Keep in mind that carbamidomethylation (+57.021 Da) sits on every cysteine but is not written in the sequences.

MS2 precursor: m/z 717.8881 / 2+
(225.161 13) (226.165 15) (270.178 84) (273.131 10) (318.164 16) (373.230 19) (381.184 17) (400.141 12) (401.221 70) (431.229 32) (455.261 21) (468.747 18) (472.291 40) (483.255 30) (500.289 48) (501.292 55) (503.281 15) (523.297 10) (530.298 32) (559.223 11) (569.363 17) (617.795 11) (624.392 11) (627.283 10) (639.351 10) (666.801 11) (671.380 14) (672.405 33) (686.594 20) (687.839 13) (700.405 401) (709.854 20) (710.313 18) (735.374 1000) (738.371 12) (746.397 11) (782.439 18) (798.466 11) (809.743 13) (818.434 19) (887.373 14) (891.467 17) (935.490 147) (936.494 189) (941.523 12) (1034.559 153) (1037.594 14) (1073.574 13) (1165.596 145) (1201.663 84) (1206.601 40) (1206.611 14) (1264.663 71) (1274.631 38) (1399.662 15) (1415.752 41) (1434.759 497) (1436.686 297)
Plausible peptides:
#1 GLVMVK[Lactyl]PGSIQPH | 90%
Modified residues: lactylation on K6 | Formula: C64H107N17O18S | Theoretical neutral mass: 1433.7701 Da | Mass error: -5.9 ppm | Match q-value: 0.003 | Species: Mus musculus | Measured neutral mass: 1433.762 Da | Cleavage: one end was not made by the enzyme | Stretches of unproven order: G1-L2, P7-S9, Q11-H13
Fragment matches: y7 (735.374) | b6 (700.405) | y9 (1034.559) | y8 (935.490) | y10 (1165.596) | b3 (270.178) | y11 (1264.663) | b4 (401.221) | b5 (500.289) | a5 (472.291) | a6 (672.405) | internal MVK[Lactyl] (431.229) | internal VMVK[Lactyl] (530.298) | internal PGSIQ (483.255) | y3 (381.184) | b9 (941.523)

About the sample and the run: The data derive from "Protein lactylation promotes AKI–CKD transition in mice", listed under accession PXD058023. Organism(s): Mus musculus. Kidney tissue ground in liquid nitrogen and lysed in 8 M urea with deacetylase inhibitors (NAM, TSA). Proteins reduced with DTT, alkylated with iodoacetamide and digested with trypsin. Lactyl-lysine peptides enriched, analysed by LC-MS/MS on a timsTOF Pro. Conditions of this sample: material: kidney. Cleavage enzyme: trypsin. Source instrument: timsTOF Pro. Note that fragments of known charge are reported as if singly charged.